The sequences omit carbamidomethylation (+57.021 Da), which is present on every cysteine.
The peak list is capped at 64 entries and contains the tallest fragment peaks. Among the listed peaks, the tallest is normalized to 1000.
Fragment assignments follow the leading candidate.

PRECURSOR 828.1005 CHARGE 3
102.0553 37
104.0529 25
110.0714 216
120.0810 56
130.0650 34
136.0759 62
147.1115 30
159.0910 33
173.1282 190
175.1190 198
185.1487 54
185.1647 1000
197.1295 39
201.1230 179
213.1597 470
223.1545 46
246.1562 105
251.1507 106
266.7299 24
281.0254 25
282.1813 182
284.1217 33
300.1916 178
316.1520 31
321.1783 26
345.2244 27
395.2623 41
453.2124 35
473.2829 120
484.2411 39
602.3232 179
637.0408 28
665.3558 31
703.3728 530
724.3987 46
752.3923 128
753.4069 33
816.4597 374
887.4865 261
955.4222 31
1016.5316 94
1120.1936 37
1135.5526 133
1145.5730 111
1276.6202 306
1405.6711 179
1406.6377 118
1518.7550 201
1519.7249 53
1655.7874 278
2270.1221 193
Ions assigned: 175.1190 y_1; 246.1562 y_2; 345.2244 y_3; 473.2829 y_4; 602.3232 y_5; 703.3728 y_6; 816.4597 y_7; 887.4865 y_8; 1016.5316 y_9; 1145.5730 y_10; 1276.6202 y_11; 1405.6711 y_12; 1518.7550 y_13; 1655.7874 y_14; 2270.1221 y_20; 1135.5526 y_20++; 213.1597 b_2; 300.1916 b_3; 282.1813 b_3-H2O; 395.2623 b_4-H2O; 185.1647 a_2; 173.1282 int. SI-CO; 201.1230 int. SI; 223.1545 int. LH-CO; 251.1507 int. LH; 316.1520 int. DSL; 453.2124 int. DSLH; 102.0553 E immonium; 104.0529 M immonium; 110.0714 H immonium
What it could be: {"LVSIVDSLHLEMEEALTEQVAR": "99%"}
Formula: C107H180N28O37S
Mass error: +0.5 ppm
Cleavages seen: 16 of 21
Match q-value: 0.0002
Protein: Myb-binding protein 1A (MYBBP1A, Q9BQG0)
Taxon: Homo sapiens
Neutral mass: 2481.280 Da

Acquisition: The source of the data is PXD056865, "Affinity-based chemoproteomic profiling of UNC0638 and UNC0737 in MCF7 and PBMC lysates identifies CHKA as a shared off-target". The sample comes from Homo sapiens. Sample conditions: strain: MCF7; material: whole cell lysate; extract: affinity pull-down on immobilised UNC0965 (biotinylated UNC0638). For digestion, trypsin was used. Mass spectrometer: Q Exactive. Fragments with a clear isotope pattern were recalculated as singly charged ions.